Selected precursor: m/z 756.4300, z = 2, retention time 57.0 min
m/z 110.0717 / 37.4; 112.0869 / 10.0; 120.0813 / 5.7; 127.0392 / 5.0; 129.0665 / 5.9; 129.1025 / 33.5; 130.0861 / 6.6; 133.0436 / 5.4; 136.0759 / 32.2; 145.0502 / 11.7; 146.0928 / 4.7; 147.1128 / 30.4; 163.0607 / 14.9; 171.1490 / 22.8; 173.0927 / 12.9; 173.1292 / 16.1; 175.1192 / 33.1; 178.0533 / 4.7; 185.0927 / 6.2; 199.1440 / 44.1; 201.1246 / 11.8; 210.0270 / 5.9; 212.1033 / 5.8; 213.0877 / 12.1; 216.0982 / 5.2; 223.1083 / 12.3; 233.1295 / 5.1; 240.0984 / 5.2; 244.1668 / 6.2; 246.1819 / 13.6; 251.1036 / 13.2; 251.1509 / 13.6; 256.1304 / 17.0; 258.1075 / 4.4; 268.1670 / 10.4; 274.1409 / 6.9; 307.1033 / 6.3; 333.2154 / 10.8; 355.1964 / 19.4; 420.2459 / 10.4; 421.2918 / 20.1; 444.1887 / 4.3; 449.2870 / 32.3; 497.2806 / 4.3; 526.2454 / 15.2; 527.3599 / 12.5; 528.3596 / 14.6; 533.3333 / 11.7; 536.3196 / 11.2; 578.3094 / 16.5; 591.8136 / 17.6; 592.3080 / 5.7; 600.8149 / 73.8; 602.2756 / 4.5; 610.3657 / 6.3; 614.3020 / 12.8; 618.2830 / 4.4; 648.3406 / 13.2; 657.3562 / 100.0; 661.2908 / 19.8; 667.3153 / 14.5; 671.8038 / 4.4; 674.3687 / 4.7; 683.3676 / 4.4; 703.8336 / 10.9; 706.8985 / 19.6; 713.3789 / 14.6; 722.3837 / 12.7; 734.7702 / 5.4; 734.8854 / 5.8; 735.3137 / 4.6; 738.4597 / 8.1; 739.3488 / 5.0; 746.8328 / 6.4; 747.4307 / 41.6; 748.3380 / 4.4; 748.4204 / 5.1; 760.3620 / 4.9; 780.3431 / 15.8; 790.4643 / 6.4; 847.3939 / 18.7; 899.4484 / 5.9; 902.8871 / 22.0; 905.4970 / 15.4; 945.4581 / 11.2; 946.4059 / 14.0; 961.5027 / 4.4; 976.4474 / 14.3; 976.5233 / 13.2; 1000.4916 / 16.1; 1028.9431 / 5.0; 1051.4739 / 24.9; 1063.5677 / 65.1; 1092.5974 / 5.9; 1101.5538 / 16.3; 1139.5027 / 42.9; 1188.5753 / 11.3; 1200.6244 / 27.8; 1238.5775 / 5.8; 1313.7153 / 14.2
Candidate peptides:
1. VVLHSADKELSSVK	0.99
Modifications: none
Molecular formula: C66H114N18O22
Theoretical neutral mass: 1510.8355 Da
Mass error: +6.6 ppm
Share of listed intensity explained: 52%
Cleavages seen: 12 of 13
Species: Homo sapiens
Measured neutral mass: 1510.845 Da
Order not fixed by the main ion series: K8-E9
Peak assignments:
- 110.0717: imm. H
- 129.1025: y1-H2O
- 130.0861: y1-NH3
- 147.1128: y1
- 171.1490: a2
- 173.1292: LS-CO internal
- 199.1440: b2
- 201.1246: LS internal
- 246.1819: y2
- 251.1509: LH internal
- 256.1304: SSV-H2O internal
- 274.1409: SSV internal
- 333.2154: y3
- 420.2459: y4
- 421.2918: a4
- 449.2870: b4
- 533.3333: y5
- 536.3196: b5
- 591.8136: y11-H2O²⁺
- 592.3080: y11-NH3²⁺
- 600.8149: y11²⁺
- 657.3562: y12²⁺
- 674.3687: b13-H2O²⁺
- 683.3676: b13²⁺
- 706.8985: y13²⁺
- 722.3837: b7
- 747.4307: p-H2O²⁺
- 790.4643: y7
- 905.4970: y8
- 961.5027: b9-H2O
- 976.5233: y9
- 1063.5677: y10
- 1092.5974: b10
- 1200.6244: y11
- 1313.7153: y12

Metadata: The biological material was derived from Homo sapiens. Fragmentation = HCD.